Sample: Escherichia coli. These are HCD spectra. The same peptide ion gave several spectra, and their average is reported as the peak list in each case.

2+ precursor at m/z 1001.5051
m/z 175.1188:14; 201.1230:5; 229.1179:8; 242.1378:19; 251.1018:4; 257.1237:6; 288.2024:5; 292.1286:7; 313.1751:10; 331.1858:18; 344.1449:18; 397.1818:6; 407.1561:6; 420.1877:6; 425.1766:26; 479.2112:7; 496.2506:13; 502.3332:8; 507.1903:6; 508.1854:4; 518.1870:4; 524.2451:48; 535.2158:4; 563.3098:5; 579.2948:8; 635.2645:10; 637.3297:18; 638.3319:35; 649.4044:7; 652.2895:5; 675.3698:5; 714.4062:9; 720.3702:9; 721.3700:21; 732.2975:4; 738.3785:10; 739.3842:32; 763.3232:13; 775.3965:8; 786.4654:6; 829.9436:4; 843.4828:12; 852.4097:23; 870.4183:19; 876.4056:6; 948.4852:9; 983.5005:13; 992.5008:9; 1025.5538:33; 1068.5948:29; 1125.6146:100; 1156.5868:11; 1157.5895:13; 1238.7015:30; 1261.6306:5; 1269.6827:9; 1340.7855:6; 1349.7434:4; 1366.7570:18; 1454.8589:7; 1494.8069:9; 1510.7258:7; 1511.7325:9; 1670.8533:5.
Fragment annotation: 175.1188 y1, 288.2024 y2, 502.3332 y4, 649.4044 y5, 786.4654 y6, 843.4828 y7, 1068.5948 y9, 1125.6146 y10, 563.3098 y10²⁺, 1238.7015 y11, 1366.7570 y12, 229.1179 b2, 344.1449 b3, 1349.7434 y12-NH3, 675.3698 y12-NH3²⁺, 201.1230 a2, 992.5008 prec-H2O²⁺
Peptide call: VEDYQ(deam)QIGPQGHFTLLR
Confidence: 90%
Close rivals: VEDYQQ(deam)IGPQGHFTLLR (confidence 10%)
These differ only in where the modification sits.
Molecular formula: C90H136N24O28
Taxon: Escherichia coli
Residues whose order the peaks leave open: V1-E2, Y4-Q5, P9-Q10, T14-L15